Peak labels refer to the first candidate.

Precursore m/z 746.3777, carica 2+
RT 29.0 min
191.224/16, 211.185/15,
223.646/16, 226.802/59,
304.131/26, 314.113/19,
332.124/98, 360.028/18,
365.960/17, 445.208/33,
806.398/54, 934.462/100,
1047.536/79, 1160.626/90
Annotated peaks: nothing assigned
Peptide call: unknown

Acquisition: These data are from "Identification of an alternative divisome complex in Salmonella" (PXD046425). Sample from Salmonella enterica subsp. enterica serovar Typhimurium str. SL1344. Enzymatic digestion was performed using trypsin. The instrument in this experiment was Orbitrap Exploris 240.